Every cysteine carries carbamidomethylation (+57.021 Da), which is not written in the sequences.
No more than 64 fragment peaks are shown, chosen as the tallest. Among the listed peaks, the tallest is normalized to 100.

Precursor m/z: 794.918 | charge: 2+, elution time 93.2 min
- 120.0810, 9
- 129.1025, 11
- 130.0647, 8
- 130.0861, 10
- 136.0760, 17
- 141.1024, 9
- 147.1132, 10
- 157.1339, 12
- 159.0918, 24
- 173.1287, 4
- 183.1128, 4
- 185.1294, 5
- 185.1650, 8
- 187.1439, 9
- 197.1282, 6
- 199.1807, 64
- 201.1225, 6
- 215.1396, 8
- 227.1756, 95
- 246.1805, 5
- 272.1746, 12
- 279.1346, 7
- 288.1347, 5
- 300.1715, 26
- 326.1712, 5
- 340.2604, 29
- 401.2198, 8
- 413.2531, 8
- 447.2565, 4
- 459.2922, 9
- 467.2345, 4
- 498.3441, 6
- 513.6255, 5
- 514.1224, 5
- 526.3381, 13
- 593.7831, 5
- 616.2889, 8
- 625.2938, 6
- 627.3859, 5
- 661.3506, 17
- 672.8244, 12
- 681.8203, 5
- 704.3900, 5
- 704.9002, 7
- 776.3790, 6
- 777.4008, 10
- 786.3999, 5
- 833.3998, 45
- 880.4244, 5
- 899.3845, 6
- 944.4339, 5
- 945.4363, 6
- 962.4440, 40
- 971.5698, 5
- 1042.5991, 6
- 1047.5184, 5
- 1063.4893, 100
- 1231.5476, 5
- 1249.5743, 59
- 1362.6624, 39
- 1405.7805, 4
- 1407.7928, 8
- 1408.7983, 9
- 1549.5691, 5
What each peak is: 147.1132 = y1 | 246.1805 = y2 | 459.2922 = y4 | 661.3506 = y6 | 776.3790 = y7 | 833.3998 = y8 | 962.4440 = y9 | 1063.4893 = y10 | 1249.5743 = y11 | 625.2938 = y11^2 | 1362.6624 = y12 | 227.1756 = b2 | 340.2604 = b3 | 526.3381 = b4 | 627.3859 = b5 | 129.1025 = y1-H2O | 130.0861 = y1-NH3 | 944.4339 = y9-H2O | 1231.5476 = y11-H2O | 616.2889 = y11-H2O^2 | 672.8244 = y12-H2O^2 | 199.1807 = a2 | 498.3441 = a4 | 786.3999 = precursor-NH3^2 | 272.1746 = int LW-CO | 288.1347 = int WT | 300.1715 = int LW | 401.2198 = int LWT | 413.2531 = int ILW | 159.0918 = immonium W | 945.4363 = y9-H2O+i
Best candidate: LILWTEGDSDNVVK
P(correct): 0.99
Not ruled out: none found
Mods: none
Matched intensity: 76%
Bond coverage: 10 of 13
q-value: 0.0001
From protein: Nucleolar pre-ribosomal-associated protein 1 (URB1, P34241)
Protein positions: 1747-1760

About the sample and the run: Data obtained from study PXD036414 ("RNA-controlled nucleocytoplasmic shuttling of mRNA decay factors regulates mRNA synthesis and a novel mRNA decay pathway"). Derived from Saccharomyces cerevisiae. The study asks how nucleocytoplasmic shuttling of the yeast mRNA decay factor Xrn1, imported by the karyopherin Kap120 through two nuclear localization sequences, controls mRNA synthesis and decay. Proteomics runs profile the interactome of FLAG-tagged Xrn1 purified from yeast. Sample details: treatment: anti-FLAG pull-down (bait Xrn1-FLAG); extract: SDS-PAGE in-gel tryptic digest. Digestion protease: trypsin. MS instrument: Q Exactive | fragmentation: HCD.